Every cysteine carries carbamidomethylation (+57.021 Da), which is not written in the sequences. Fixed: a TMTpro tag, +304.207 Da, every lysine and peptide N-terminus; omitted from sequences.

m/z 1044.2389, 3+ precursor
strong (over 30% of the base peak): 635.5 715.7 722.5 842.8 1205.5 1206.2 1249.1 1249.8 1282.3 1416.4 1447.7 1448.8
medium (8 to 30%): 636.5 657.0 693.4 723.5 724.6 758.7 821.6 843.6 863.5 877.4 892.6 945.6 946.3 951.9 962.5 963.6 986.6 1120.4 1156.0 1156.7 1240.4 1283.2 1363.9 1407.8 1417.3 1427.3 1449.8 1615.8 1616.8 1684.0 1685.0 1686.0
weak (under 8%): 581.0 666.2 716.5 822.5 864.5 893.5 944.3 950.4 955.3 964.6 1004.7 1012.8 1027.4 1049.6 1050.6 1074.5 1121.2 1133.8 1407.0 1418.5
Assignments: 635.5 y3, 722.5 y4, 821.6 y5, 892.6 y6, 963.6 y7, 758.7 y13++, 1684.0 y15, 842.8 y15++, 693.4 b3, 877.4 b5, 581.0 b8++, 1447.7 b11, 1615.8 b13, 1120.4 b20++, 1156.0 b21++, 1205.5 b22++, 1249.1 b23++, 945.6 y7-H2O, 636.5 y3 M+1, 723.5 y4 M+1, 822.5 y5 M+1, 893.5 y6 M+1, 964.6 y7 M+1
Candidate: SWDPSPVSSTVPAPSPLSAAAVSPSK
Match confidence: 90%
Calculated mass: 3129.6843 Da; Mass error: +3.4 ppm; Explained intensity: 46%; Backbone bonds with an ion: 10 of 25; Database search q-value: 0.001; From protein: Reticulon-4 (RTN4, Q9NQC3); Residues: 107-132; Measured neutral mass: 3129.695 Da; Order taken from the database: S1-D3, P4-S5, P6-S8, S9-V11, P12-A13, P14-A19, P24-K26

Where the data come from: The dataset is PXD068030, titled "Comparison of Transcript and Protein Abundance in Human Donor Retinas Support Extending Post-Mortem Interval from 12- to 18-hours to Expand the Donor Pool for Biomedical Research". The biological source of the sample is Homo sapiens. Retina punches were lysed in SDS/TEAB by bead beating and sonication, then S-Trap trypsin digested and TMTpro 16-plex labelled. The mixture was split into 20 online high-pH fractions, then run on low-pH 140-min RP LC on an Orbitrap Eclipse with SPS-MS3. The sample: material: retina (macular punch inferior to fovea); mixed in multiplex: post-mortem interval 12 h and 18 h, 7 donors; fraction: high pH fraction 30% acetonitrile. Cleaved with trypsin. Instrument: Orbitrap Eclipse (fragmentation by CID). Fragments were measured at unit resolution, so match them within 0.5 m/z.